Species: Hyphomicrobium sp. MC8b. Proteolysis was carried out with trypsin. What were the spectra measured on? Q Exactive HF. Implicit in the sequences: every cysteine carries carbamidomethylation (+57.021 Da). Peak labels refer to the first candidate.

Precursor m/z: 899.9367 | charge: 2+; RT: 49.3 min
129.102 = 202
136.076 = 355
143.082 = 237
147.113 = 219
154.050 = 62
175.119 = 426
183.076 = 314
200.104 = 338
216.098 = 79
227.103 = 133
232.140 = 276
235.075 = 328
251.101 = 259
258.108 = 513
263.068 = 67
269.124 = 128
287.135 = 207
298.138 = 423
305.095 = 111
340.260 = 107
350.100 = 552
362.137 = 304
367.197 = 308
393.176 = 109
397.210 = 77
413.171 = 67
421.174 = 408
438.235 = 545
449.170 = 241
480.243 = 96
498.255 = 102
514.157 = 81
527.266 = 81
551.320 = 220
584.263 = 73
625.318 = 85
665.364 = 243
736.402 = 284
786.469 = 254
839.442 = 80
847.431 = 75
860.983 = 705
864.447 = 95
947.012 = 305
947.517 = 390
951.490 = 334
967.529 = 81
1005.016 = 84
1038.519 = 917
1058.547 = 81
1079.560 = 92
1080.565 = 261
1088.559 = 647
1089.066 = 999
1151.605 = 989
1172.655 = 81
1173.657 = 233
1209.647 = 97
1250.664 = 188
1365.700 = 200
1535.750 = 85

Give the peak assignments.
y1: 147.113
y3: 367.197
y4: 438.235
y5: 551.320
y6: 665.364
y7: 736.402
y8: 864.447
y9: 951.490
y10: 1038.519
y11: 1151.605
y12: 1250.664
y13: 1365.700
b2: 200.104
b3: 287.135
y1-H2O: 129.102
y8-NH3: 847.431
b2-NH3: 183.076
b3-H2O: 269.124
internal SM[Oxidation]D: 350.100
internal M[Oxidation]DV: 362.137
internal SM[Oxidation]DV: 449.170
Imm-Y: 136.076

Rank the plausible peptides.
AQSM[Oxidation]DVLSSQANLAGYK
Certainty: 0.99

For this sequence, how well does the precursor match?
The calculated value is m/z 899.9356, and the resulting error is +1.2 ppm.

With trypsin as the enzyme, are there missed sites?
None were missed.